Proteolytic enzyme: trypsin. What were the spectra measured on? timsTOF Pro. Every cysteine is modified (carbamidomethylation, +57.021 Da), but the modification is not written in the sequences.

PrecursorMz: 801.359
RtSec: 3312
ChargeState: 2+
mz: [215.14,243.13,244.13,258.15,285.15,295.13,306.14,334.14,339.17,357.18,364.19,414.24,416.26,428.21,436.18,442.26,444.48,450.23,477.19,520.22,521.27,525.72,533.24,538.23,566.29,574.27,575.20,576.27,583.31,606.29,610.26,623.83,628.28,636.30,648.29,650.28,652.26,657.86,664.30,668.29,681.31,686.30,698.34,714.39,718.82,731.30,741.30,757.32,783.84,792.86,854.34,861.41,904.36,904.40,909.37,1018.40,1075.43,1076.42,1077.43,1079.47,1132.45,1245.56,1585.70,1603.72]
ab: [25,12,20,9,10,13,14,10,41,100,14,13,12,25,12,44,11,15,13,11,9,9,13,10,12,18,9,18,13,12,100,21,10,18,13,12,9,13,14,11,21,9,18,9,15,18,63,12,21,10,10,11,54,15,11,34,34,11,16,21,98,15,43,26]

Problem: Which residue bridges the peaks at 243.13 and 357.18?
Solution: The separation is 114.05, consistent with asparagine (N) at residue mass 114.04.

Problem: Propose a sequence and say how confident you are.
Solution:
* LENLGGNYMCSTSR (secure)

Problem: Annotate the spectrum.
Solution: y4 450.23, y5 610.26, y6 741.30, y7 904.36, y8 1018.40, y9 1075.43, y10 1132.45, y11 1245.56, b2 243.13, b3 357.18, b7 698.34, b8 861.41, b3-H2O 339.17, b6-H2O 566.29, b7-NH3 681.31, a2 215.14, NLG internal 285.15

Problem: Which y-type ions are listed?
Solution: y4, y5, y6, y7, y8, y9, y10 and y11.

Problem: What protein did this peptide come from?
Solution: Probable mitochondrial-processing peptidase subunit alpha (mas2, O94745), residues 119 to 132.